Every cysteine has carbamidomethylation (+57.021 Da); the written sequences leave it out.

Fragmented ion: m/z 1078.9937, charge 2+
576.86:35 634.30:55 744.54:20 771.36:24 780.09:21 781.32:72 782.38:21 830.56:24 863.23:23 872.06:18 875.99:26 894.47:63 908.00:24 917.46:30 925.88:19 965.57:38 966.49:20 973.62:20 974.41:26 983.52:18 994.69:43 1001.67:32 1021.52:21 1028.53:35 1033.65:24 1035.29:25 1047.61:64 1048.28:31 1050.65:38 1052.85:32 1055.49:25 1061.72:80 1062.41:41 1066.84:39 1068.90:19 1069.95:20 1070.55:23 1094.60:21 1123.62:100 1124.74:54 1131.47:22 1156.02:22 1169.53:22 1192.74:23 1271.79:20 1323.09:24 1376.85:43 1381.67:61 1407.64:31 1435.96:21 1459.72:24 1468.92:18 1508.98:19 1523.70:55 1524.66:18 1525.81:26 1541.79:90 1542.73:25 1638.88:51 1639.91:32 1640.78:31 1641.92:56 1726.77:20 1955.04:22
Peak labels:
- 1541.79: y14
- 781.32: y7
- 894.47: y8
- 1381.67: y13
- 634.30: y6
- 1523.70: b15
- 1638.88: b16
- 1376.85: b14
- 1066.84: y10
- 965.57: y9
- 1639.91: b16 M+1
- 1640.78: y15
- 1542.73: y14 M+1
- 771.36: y14^2+
- 1192.74: b12
- 782.38: y7 M+1
- 1069.95: p-18^2+
- 966.49: y9 M+1
- 1524.66: b15 M+1
Proposed peptide: LGAGAFVCGEETALM(+15.99)N(+0.98)SVEGK - medium, 80%; else none of these - very low, 20%

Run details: Species sampled: Eubacterium limosum. Proteins were digested with trypsin. For these measurements the instrument was Orbitrap Fusion. MS2 resolution: low (0.5 m/z tolerance).